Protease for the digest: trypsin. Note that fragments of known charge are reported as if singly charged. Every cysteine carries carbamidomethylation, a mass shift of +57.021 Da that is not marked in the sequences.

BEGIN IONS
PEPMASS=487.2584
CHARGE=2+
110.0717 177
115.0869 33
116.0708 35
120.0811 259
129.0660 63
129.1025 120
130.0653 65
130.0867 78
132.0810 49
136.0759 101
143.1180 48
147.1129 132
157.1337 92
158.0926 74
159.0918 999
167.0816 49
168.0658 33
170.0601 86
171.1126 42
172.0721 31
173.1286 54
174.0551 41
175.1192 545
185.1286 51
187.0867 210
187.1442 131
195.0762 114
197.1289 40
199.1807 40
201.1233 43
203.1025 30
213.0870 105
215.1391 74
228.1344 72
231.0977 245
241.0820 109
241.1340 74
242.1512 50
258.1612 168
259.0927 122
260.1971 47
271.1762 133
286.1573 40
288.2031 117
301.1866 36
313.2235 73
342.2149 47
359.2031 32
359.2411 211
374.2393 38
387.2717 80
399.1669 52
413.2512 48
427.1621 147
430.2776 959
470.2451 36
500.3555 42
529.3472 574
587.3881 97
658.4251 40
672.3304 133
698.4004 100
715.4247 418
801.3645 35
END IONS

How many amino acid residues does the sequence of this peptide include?
Number of residues: 8.

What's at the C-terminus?
R, arginine.

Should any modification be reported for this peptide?
No modifications to list.

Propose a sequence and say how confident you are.
EEWVAAIR (secure, 99%)

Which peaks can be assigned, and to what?
y1 +R = 175.1192, y2 +I = 288.2031, y3 +A = 359.2411, y4 +A = 430.2776, y5 +V = 529.3472, y6 +W = 715.4247, b2 +EE = 259.0927, y1-NH3 = 158.0926, y2-NH3 = 271.1762, y3-NH3 = 342.2149, y4-NH3 = 413.2512, y6-NH3 = 698.4004, b2-H2O = 241.0820, b3-H2O = 427.1621, a2 = 231.0977, int(VA-CO) = 143.1180, int(AI-CO) = 157.1337, int(VA) = 171.1126, int(AI) = 185.1286, int(VAA) = 242.1512, int(WV-CO) = 258.1612, int(WV) = 286.1573, imm. W = 159.0918

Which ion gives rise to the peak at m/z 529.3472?
You are looking at y5 at m/z 529.3472, which corresponds to the last 5 residues (VAAIR), charge 1+.